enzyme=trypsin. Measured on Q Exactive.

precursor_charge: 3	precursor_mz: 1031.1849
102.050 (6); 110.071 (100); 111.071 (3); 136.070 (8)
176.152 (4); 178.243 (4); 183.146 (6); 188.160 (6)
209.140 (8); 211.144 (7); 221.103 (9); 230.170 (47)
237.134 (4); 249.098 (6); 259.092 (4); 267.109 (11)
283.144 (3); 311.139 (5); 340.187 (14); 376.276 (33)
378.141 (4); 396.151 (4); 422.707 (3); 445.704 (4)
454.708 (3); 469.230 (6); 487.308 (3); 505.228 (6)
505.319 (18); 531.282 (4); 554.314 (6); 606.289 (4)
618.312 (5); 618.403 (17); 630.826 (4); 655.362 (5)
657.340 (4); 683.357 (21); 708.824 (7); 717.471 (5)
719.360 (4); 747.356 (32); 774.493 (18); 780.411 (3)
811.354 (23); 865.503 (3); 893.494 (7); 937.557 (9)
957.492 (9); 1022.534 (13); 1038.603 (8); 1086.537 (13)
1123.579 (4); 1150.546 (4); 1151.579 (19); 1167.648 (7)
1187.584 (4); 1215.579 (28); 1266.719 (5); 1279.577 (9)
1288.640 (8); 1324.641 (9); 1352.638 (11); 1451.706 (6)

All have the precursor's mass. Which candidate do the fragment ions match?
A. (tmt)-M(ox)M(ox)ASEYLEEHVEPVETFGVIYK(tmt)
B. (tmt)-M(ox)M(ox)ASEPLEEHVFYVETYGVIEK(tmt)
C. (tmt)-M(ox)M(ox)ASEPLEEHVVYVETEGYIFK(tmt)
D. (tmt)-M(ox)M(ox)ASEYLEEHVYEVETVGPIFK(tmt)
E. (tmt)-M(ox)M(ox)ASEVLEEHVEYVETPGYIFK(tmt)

B ((tmt)-M(ox)M(ox)ASEPLEEHVFYVETYGVIEK(tmt)). Matches (b and y ions) = 2 for A, 12 for B, 5 for C, 2 for D and 2 for E.

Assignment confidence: 99%
Marked peaks: {"Imm-H": 110.07, "intact tag": 230.17, "EPL internal": 340.19, "y1": 376.28, "EEH-H2O internal": 378.14, "EEH internal": 396.15, "EPLE internal": 469.23, "y2-H2O": 487.31, "y2": 505.32, "b3-CH4SO": 531.28, "PLEEH internal": 606.29, "b4-CH4SO": 618.31, "y3": 618.40, "b10^2+": 708.82, "y4": 717.47, "b5-CH4SO": 747.36, "y5": 774.49, "y11-NH3^2+": 780.41, "b5": 811.35, "y6": 937.56, "b7-CH4SO": 957.49, "y7": 1038.60, "b8-CH4SO": 1086.54, "y8": 1167.65, "b9-CH4SO": 1215.58, "y9": 1266.72, "b9": 1279.58, "b10-CH4SO": 1352.64, "b11-CH4SO": 1451.71}